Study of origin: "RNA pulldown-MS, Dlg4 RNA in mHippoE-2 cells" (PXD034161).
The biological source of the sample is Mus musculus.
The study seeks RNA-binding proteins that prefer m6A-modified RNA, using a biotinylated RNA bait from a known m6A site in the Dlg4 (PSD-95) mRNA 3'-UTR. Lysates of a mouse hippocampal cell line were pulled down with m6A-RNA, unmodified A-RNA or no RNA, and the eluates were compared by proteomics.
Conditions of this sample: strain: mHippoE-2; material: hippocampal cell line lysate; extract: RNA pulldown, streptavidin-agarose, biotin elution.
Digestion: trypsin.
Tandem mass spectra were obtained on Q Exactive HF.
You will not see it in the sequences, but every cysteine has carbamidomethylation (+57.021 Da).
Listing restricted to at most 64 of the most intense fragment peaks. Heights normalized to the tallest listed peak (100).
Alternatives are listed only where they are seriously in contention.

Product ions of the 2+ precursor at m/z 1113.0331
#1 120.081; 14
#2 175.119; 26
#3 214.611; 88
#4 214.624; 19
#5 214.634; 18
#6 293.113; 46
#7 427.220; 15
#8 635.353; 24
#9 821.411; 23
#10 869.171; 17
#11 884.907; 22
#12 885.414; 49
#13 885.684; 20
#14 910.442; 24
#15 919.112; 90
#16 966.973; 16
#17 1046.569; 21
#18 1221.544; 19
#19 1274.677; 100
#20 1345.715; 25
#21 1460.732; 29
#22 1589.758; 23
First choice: YEITEEDAPEKVADEIAFR
Posterior probability: 0.99
Share of listed intensity explained: 48% | Bonds covered: 9 of 18 | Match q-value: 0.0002 | Order not shown by the fragments: Y1-E2, T4-E5, P9-V12, A13-D14, E15-F18
Ions assigned:
- y11, 1274.68
- b2, 293.11
- y13, 1460.73
- y1, 175.12
- y12, 1345.72
- y5, 635.35
- y16++, 910.44
- y7, 821.41
- y14, 1589.76
- y17++, 966.97
- imm. F, 120.08